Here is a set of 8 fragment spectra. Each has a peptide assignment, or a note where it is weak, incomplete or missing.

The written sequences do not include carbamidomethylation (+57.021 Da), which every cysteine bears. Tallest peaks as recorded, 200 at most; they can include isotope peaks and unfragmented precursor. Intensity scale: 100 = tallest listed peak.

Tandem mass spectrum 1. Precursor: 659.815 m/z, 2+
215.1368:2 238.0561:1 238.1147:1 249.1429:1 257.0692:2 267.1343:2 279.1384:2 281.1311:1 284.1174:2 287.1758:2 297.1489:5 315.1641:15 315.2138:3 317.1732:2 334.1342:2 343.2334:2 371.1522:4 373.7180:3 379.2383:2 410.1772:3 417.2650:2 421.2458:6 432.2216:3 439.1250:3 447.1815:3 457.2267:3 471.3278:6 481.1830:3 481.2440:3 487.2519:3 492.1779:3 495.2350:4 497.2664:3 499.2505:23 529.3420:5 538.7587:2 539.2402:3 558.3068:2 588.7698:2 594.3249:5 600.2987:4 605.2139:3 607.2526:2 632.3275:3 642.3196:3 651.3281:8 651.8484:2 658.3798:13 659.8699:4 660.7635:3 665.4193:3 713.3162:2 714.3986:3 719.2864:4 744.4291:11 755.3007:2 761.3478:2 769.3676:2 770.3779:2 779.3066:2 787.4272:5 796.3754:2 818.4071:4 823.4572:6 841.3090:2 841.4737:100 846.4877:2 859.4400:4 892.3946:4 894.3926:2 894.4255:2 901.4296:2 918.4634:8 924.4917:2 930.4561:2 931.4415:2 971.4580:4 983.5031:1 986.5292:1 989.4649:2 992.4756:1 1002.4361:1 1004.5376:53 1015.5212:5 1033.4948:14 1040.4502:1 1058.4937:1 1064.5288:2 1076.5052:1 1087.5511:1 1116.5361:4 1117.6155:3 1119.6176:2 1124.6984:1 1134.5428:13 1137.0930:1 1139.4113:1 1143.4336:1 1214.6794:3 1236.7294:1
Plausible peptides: unidentified

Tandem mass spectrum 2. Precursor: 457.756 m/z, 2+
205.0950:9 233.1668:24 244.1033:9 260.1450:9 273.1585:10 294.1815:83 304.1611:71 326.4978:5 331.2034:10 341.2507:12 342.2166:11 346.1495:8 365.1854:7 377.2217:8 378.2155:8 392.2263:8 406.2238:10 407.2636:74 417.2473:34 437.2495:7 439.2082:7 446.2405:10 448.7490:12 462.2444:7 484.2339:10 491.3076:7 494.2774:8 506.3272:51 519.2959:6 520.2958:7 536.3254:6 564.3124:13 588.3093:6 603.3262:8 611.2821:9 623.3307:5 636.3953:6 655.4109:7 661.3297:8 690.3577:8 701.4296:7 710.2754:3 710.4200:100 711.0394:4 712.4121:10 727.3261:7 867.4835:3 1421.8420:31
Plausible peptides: {"GFGFVLFK": 0.65, "anything else": 0.35}
Assigned peaks:
- 294.1815: y2
- 407.2636: y3
- 506.3272: y4
- 710.4200: y6
- 205.0950: b2
- 244.1033: b3-H2O
- 603.3262: b6-H2O
- 448.7490: parent-H2O 2+
- 417.2473: internal GFVL

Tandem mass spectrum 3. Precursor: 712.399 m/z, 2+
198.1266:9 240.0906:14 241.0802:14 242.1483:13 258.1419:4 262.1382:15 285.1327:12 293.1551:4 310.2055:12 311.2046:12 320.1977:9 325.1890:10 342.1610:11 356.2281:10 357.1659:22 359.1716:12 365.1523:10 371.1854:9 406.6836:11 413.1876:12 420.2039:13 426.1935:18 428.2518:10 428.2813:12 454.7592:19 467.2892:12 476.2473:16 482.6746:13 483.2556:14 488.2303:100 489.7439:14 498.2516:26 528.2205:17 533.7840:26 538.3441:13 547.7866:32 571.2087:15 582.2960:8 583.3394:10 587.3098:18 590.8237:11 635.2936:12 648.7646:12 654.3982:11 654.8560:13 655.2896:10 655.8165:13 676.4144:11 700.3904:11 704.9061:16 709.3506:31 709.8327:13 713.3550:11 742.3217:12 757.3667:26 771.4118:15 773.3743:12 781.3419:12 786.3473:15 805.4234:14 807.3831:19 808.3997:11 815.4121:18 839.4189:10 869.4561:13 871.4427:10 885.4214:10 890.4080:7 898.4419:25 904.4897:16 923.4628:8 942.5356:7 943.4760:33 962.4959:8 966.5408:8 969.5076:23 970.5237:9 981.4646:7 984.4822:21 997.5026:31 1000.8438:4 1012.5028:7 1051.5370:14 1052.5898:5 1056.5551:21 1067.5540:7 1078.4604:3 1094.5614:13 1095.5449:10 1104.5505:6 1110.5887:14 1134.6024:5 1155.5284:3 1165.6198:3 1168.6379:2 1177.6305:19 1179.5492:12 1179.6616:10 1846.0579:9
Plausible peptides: no confident match

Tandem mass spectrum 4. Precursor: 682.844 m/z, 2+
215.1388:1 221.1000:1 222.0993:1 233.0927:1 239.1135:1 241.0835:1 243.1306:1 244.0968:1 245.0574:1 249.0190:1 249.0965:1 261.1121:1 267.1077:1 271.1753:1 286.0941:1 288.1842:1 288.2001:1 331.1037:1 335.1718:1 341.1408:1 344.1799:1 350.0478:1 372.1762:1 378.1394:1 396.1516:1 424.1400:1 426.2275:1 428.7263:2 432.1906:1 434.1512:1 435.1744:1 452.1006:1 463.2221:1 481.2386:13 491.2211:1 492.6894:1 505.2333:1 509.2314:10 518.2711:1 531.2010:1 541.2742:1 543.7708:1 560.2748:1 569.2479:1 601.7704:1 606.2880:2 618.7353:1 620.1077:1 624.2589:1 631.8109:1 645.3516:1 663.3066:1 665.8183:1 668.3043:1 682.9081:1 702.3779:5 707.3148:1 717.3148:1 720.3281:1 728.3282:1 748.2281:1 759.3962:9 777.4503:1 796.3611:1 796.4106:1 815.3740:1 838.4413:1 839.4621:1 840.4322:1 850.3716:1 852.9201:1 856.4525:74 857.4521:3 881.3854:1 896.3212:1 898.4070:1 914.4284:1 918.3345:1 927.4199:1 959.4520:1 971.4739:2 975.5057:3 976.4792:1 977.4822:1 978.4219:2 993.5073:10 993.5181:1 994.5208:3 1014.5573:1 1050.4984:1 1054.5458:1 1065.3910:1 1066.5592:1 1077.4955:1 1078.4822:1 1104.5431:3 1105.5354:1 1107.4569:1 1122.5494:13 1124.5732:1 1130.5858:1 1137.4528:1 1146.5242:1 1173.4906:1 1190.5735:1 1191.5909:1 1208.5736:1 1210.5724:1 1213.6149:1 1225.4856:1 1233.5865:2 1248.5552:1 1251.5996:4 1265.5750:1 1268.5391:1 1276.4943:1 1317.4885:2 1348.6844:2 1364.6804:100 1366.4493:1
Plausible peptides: no reliable match

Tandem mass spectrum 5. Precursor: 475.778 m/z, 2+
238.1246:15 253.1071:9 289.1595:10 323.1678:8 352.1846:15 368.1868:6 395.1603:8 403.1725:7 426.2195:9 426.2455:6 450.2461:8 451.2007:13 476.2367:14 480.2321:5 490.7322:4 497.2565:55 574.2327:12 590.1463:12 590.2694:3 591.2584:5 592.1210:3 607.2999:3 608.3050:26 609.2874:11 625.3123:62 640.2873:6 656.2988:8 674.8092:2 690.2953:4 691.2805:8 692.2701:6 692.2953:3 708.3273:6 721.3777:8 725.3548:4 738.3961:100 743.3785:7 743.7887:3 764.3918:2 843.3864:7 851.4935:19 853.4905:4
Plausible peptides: {"VLLQAHNR": 0.98}
Chemical formula: C41H71N15O11
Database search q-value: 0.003
Taxon: Mus musculus
Order not shown by the fragments: N7-R8
Assigned peaks:
- 289.1595: y2
- 426.2195: y3
- 497.2565: y4
- 625.3123: y5
- 738.3961: y6
- 851.4935: y7
- 426.2455: y7 2+
- 480.2321: y4-NH3
- 721.3777: y6-NH3
- 450.2461: internal LQAH
- 451.2007: internal QAHN

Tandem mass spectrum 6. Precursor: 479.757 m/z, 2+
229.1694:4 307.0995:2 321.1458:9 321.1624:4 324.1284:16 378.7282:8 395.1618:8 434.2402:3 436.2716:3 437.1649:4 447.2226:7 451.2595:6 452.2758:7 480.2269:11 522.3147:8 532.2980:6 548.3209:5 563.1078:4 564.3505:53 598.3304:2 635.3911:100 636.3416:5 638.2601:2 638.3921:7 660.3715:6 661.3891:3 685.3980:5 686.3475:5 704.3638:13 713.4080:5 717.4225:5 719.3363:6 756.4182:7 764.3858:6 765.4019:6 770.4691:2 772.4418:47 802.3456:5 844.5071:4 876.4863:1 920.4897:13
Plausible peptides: {"DAHALIYR": 0.70, "anything else": 0.30}
Assigned peaks:
- 451.2595: y3
- 564.3505: y4
- 635.3911: y5
- 772.4418: y6
- 324.1284: b3
- 395.1618: b4
- 434.2402: y3-NH3

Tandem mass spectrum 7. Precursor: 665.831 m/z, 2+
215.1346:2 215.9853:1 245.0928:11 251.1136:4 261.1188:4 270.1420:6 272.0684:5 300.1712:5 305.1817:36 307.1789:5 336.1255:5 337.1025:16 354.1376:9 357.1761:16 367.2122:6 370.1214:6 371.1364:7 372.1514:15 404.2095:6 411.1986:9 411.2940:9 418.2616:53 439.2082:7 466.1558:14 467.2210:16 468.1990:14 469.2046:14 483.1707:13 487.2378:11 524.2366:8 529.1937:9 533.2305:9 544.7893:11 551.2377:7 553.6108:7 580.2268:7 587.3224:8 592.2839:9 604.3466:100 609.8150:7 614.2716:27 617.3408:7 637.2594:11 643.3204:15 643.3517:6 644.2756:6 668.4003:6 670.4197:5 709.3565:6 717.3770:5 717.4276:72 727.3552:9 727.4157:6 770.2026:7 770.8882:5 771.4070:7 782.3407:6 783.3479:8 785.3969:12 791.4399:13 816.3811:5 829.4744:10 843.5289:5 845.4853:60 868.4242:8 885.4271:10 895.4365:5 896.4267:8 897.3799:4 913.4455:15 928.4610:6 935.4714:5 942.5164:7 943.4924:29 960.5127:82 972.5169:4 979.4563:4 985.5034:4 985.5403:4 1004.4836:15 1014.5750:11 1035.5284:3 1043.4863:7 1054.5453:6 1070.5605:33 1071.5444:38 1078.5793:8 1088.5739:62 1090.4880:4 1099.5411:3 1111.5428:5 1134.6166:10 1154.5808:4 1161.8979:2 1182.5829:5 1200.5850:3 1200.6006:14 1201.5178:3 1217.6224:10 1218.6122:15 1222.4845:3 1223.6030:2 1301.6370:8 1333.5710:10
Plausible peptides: none found

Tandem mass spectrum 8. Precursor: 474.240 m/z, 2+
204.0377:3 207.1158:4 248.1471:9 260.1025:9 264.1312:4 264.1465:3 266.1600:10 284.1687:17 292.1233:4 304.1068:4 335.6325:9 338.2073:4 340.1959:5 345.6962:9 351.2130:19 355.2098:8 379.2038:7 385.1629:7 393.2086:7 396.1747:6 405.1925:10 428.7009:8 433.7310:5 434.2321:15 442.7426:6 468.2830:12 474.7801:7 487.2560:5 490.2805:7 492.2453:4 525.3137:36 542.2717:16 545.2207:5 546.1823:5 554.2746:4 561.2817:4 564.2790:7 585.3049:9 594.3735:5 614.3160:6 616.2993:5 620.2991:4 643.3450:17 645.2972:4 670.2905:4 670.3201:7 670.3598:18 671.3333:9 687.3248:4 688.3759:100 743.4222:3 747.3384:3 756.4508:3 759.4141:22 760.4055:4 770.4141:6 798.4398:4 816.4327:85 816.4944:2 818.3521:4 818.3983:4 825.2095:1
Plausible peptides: {"MGAYGLAHK": 0.95}
Chemical formula: C42H66N12O11S
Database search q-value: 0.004
Taxon: Mus musculus
Order not shown by the fragments: G5-L6, H8-K9
Assigned peaks:
- 284.1687: y2
- 355.2098: y3
- 525.3137: y5
- 688.3759: y6
- 759.4141: y7
- 816.4327: y8
- 260.1025: b3
- 266.1600: y2-H2O

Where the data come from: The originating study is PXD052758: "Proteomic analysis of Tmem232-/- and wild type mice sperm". Sampled organism(s): Mus musculus. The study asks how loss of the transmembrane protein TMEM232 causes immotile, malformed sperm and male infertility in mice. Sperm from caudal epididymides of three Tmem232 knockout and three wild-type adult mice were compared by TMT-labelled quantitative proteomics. The peptides come from proteins digested with trypsin. The mass spectrometer used for acquisition was timsTOF Pro. Charge deconvolution was applied to those fragments whose charge was readable.